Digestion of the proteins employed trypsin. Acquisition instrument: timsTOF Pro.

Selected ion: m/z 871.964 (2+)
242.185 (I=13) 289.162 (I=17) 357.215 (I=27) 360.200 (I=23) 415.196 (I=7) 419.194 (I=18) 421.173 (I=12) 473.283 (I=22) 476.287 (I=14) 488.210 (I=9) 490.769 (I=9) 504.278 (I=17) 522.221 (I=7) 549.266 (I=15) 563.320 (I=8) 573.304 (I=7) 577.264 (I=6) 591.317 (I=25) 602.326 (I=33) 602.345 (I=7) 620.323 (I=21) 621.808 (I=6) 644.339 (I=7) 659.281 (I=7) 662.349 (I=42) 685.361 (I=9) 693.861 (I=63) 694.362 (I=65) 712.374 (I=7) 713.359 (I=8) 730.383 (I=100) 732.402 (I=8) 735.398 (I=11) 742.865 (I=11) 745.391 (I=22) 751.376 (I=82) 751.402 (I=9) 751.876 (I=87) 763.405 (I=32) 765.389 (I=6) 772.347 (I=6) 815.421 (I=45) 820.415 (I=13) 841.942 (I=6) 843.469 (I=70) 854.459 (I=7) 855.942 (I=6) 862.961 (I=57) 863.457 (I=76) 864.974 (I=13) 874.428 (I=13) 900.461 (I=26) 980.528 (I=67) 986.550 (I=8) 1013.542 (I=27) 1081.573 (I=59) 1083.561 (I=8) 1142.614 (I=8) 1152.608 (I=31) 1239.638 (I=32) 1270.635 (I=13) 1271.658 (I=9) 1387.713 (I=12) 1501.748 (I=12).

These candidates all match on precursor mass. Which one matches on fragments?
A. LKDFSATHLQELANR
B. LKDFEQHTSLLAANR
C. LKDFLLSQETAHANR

Selected: A, LKDFSATHLQELANR.

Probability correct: 0.99
Fragment ions:
- b2, 242.185
- y2, 289.162
- b3, 357.215
- y3, 360.200
- int(DFSA), 421.173
- y4, 473.283
- a4, 476.287
- y8²⁺, 490.769
- b4, 504.278
- a5, 563.320
- b5-H2O, 573.304
- b5, 591.317
- y5, 602.326
- y11²⁺, 620.323
- b6-H2O, 644.339
- b6, 662.349
- y12²⁺, 693.861
- y12²⁺ 13C, 694.362
- y6-H2O, 712.374
- y6-NH3, 713.359
- y6, 730.383
- y13-NH3²⁺, 742.865
- b7-H2O, 745.391
- y13²⁺, 751.376
- y13²⁺ 13C, 751.876
- b7, 763.405
- y14²⁺, 815.421
- y7, 843.469
- precursor-H2O²⁺, 862.961
- precursor-NH3²⁺, 863.457
- b8, 900.461
- y8, 980.528
- b9, 1013.542
- y9, 1081.573
- y10, 1152.608
- y11, 1239.638
- b11, 1270.635
- y13, 1501.748